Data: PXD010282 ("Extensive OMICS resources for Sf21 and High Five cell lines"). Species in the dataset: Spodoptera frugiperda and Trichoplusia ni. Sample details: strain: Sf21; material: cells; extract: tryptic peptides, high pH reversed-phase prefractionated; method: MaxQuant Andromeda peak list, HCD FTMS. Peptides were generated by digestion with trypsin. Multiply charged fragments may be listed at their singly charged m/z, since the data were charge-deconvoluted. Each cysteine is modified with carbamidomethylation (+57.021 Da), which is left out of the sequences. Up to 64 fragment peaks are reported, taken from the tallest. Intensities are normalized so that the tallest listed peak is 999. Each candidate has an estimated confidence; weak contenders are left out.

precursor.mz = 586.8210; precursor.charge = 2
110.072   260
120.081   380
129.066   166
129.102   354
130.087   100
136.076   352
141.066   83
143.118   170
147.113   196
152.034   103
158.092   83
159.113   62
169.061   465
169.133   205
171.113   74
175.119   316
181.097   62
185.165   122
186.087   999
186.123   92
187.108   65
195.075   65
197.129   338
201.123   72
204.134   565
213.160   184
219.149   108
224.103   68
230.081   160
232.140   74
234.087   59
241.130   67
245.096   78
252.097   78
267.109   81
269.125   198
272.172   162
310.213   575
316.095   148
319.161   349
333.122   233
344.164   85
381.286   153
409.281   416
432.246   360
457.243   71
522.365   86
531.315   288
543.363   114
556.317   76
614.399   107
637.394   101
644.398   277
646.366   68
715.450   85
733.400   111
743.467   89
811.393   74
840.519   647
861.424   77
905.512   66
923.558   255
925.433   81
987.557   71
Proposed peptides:
#1 GQM(+15.99)PVLVIDGK (almost certain)
Mods: oxidation on M3
Molecular formula: C51H89N13O16S
Precursor error: +0.3 ppm
Intensity explained: 67%
Backbone bonds with an ion: 9 of 10
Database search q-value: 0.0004
Specificity: one end was not made by the enzyme
Fragment ions:
110.072   260 <none>
120.081   380 <none>
129.066   166 <none>
129.102   354 <y1-H2O>
130.087   100 <y1-NH3>
136.076   352 <none>
141.066   83 <none>
143.118   170 <none>
147.113   196 <y1>
152.034   103 <none>
158.092   83 <a2>
159.113   62 <none>
169.061   465 <b2-NH3>
169.133   205 <PV-CO internal>
171.113   74 <none>
175.119   316 <none>
181.097   62 <none>
185.165   122 <VL-CO internal>
186.087   999 <b2>
186.123   92 <y2-H2O>
187.108   65 <y2-NH3>
195.075   65 <none>
197.129   338 <PV internal>
201.123   72 <none>
204.134   565 <y2>
213.160   184 <VL internal>
219.149   108 <none>
224.103   68 <none>
230.081   160 <none>
232.140   74 <none>
234.087   59 <none>
241.130   67 <none>
245.096   78 <M(+15.99)P internal>
252.097   78 <none>
267.109   81 <none>
269.125   198 <b3-CH4SO>
272.172   162 <none>
310.213   575 <PVL internal>
316.095   148 <b3-NH3>
319.161   349 <y3>
333.122   233 <b3>
344.164   85 <M(+15.99)PV internal>
381.286   153 <none>
409.281   416 <PVLV internal>
432.246   360 <y4>
457.243   71 <none>
522.365   86 <PVLVI internal>
531.315   288 <y5>
543.363   114 <none>
556.317   76 <none>
614.399   107 <none>
637.394   101 <PVLVID internal>
644.398   277 <y6>
646.366   68 <none>
715.450   85 <none>
733.400   111 <none>
743.467   89 <y7>
811.393   74 <none>
840.519   647 <y8>
861.424   77 <none>
905.512   66 <b9-CH4SO>
923.558   255 <y9-CH4SO>
925.433   81 <none>
987.557   71 <y9>